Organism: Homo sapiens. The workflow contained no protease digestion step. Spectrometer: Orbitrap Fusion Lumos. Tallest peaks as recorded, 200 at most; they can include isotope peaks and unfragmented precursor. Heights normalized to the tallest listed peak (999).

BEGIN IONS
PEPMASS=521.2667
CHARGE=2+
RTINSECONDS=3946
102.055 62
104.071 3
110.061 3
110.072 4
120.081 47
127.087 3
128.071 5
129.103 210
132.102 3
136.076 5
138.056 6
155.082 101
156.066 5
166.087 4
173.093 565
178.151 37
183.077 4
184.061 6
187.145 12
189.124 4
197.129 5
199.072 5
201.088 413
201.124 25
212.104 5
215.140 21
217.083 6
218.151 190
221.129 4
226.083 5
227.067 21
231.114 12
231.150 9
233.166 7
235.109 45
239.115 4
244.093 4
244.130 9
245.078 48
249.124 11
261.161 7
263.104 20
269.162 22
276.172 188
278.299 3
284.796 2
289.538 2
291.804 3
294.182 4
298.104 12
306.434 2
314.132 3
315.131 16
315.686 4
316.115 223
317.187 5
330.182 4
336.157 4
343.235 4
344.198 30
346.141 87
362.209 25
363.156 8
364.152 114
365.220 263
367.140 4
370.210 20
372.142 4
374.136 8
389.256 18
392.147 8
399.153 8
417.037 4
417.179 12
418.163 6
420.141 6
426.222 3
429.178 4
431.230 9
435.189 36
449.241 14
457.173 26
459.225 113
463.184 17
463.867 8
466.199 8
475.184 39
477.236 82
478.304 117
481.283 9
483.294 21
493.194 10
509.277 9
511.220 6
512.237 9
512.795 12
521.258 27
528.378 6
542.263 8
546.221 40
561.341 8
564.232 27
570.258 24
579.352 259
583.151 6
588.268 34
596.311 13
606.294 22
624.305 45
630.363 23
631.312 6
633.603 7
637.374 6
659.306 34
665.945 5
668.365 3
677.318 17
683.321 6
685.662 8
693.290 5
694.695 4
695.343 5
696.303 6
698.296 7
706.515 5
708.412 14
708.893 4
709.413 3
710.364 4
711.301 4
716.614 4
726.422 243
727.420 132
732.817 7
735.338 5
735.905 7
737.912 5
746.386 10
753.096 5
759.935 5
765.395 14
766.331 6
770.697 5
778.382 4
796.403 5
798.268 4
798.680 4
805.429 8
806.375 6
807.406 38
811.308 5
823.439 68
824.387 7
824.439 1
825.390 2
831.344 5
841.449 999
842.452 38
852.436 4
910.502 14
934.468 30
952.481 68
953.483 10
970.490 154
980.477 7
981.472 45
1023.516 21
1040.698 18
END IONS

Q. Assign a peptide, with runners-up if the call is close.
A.
1. AEDFTIFKA (confidence 99%)

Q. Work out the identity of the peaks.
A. y(7) at 841.449; a(2) at 173.093; b(2) at 201.088; y(3) at 365.220; y(5) at 579.352; y(6) at 726.422; b(3) at 316.115; y(2) at 218.151; internal FK at 276.172; y(8) at 970.490; y(6) M+1 at 727.420; y(4) at 478.304; internal DFT at 364.152; internal DFT-H2O at 346.141; y(8)-NH3++ at 477.236; y(7)-H2O at 823.439; b(8) at 952.481; imm. E at 102.055; internal ED at 245.078; imm. F at 120.081; internal DF-CO at 235.109; b(5)-H2O at 546.221; y(7) M+1 at 842.452; a(4) at 435.189; b(6)-H2O at 659.306; internal FTI-H2O at 344.198; b(8)-H2O at 934.468; b(5) at 564.232; y(2)-NH3 at 201.124; internal FTI at 362.209; internal ED-H2O at 227.067; internal TI at 215.140; internal DF at 263.104; internal IFK at 389.256; b(4) at 463.184; b(6) at 677.318; y(6)-H2O at 708.412; internal TI-CO at 187.145; internal FT-H2O at 231.114; b(3)-H2O at 298.104; internal FT at 249.124; b(8) M+1 at 953.483; internal EDFT at 493.194; internal FTIF at 509.277; internal EDF at 392.147; y(5)-H2O at 561.341; internal EDF-H2O at 374.136; b(7) at 824.387; internal IF-CO at 233.166; internal IF at 261.161; internal ED-CO at 217.083; b(7)-H2O at 806.375; internal TI-H2O at 197.129; internal FT-CO at 221.129; b(2)-H2O at 183.077; y(6)-H2O M+1 at 709.413; b(7) M+1 at 825.390; y(7)-H2O M+1 at 824.439

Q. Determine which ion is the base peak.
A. m/z 841.449, ion y(7), the last 7 residues (DFTIFKA), charge 1+.

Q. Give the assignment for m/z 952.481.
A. Ion: b(8). m/z: 952.481. Corresponds to the first 8 residues (AEDFTIFK), charge 1+.

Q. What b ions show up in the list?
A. b2, b3, b4, b5, b6, b7 and b8.